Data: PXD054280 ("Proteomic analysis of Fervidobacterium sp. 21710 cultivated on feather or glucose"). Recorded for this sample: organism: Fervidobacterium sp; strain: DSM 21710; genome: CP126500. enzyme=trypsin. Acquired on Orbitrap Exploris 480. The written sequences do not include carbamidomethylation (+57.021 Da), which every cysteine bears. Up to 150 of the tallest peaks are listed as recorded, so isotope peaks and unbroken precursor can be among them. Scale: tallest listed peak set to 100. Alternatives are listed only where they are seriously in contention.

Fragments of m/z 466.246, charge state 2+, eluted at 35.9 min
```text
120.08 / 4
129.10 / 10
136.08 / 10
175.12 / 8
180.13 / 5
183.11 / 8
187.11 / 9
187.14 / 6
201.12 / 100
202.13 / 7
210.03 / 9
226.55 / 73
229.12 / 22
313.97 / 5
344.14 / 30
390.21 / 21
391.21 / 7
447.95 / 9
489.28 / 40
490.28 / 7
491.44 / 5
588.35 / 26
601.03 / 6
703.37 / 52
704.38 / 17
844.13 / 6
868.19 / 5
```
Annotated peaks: 175.12 = y1+ | 390.21 = y3+ | 489.28 = y4+ | 588.35 = y5+ | 703.37 = y6+ | 229.12 = b2+ | 344.14 = b3+ | 201.12 = a2+ | 202.13 = a2+ isotope | 391.21 = y3+ isotope | 490.28 = y4+ isotope | 704.38 = y6+ isotope
Peptide call: DLDVVTNR (95%); else IDDVVNTR (5%)
More than one sequence is compatible with the scan.
Molecular formula: C38H66N12O15
Monoisotopic mass: 930.4771 Da
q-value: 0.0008
From protein: Redox-regulated ATPase YchF (ychF, A0A7V4NGM7)
Stretches of unproven order: D1-L2, T6-N7